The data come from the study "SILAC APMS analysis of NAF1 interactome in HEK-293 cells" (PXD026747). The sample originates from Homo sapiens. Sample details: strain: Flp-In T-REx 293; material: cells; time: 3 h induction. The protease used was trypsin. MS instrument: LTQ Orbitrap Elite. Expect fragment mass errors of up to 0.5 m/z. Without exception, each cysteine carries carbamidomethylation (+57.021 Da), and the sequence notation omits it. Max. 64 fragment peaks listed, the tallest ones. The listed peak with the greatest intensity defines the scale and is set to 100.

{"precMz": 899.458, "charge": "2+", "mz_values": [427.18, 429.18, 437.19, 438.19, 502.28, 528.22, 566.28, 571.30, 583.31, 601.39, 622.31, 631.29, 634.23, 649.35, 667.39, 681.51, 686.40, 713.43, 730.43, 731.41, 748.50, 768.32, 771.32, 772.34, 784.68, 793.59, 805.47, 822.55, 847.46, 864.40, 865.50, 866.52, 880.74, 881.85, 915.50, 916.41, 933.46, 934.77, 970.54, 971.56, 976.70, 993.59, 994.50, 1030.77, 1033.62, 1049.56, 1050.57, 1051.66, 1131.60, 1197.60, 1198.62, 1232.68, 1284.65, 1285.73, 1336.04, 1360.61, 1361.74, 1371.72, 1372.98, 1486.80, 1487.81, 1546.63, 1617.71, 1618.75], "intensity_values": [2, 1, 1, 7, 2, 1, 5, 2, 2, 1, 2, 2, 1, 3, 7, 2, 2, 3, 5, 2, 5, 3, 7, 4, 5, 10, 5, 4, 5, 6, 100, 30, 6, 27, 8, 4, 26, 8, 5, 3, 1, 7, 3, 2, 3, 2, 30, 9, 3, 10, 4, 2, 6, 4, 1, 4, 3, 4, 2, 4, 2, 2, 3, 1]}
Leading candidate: VLVDSSFGQPTTQGEAR(+6.02), high, 99%
PTMs: a heavy SILAC label on R17; Chemical formula: C70[13C]6H122N22O28; Calculated monoisotopic mass: 1796.9000 Da; Explained intensity: 75%; Taxon: Homo sapiens; Measured neutral mass: 1796.901 Da; Order not shown by the fragments: V1-L2, G14-A16
What each peak is:
- y4+, 438.19
- y5+, 566.28
- y6+, 667.39
- y7+, 768.32
- y8+, 865.50
- y9+, 993.59
- y10+, 1050.57
- y11+, 1197.60
- y12+, 1284.65
- y13+, 1371.72
- y13++, 686.40
- y14+, 1486.80
- y15++, 793.59
- b4+, 427.18
- b6+, 601.39
- b7+, 748.50
- b8+, 805.47
- b9+, 933.46
- b11+, 1131.60
- b12+, 1232.68
- b13+, 1360.61
- b16+, 1617.71
- y6-H2O+, 649.35
- y8-H2O+, 847.46
- y10-NH3+, 1033.62
- b6-H2O+, 583.31
- b7-H2O+, 730.43
- b9-H2O+, 915.50
- y8+ iso1, 866.52
- y9+ iso1, 994.50
- y10+ iso1, 1051.66
- y11+ iso1, 1198.62
- y12+ iso1, 1285.73
- b13+ iso1, 1361.74
- y14+ iso1, 1487.81
- b16+ iso1, 1618.75